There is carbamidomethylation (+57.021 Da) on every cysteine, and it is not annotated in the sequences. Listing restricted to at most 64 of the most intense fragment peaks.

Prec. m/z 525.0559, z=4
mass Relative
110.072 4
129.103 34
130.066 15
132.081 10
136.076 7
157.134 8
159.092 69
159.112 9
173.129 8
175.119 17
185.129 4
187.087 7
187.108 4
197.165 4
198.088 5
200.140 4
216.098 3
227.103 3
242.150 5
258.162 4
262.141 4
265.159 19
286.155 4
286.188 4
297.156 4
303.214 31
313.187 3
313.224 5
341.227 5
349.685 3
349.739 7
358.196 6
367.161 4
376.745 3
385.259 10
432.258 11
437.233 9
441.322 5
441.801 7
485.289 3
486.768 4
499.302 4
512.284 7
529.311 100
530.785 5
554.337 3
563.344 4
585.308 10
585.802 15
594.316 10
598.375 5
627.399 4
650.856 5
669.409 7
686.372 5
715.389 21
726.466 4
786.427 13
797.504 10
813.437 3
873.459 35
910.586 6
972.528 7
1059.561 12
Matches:
1. KLAKWVAIQSVSAWPEKR - 99%
Mods: none | Theoretical neutral mass: 2096.1895 Da | Precursor error: +2.4 ppm | Intensity explained: 77% | Bonds covered: 15 of 17 | Protein's organism: Homo sapiens | Residues the ladder does not order: K1-A3
Labelled peaks: y1 (175.119) | y2 (303.214) | y3 (432.258) | y4 (529.311) | y4++ (265.159) | y5 (715.389) | y5++ (358.196) | y6 (786.427) | y7 (873.459) | y7++ (437.233) | y8 (972.528) | y8++ (486.768) | y9 (1059.561) | y10++ (594.316) | y11++ (650.856) | y12++ (686.372) | b3 (313.224) | b4 (441.322) | b5 (627.399) | b6 (726.466) | b7 (797.504) | b8 (910.586) | b10++ (563.344) | y2-NH3 (286.188) | y4-NH3 (512.284) | y5-NH3++ (349.685) | y10-H2O++ (585.308) | y10-NH3++ (585.802) | b10-H2O++ (554.337) | int. LA-CO (157.134) | int. SV-CO (159.112) | int. LA (185.129) | int. SV (187.108) | int. QS-H2O (198.088) | int. AK (200.140) | int. QS (216.098) | int. PE (227.103) | int. IQ (242.150) | int. WV-CO (258.162) | int. WV (286.155) | int. AIQ (313.187) | int. AKWV (485.289) | int. LAKW (499.302) | imm. W (159.092)

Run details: The sample analysed here came from Homo sapiens. Proteins were subjected to digestion with trypsin. The method of fragmentation was HCD.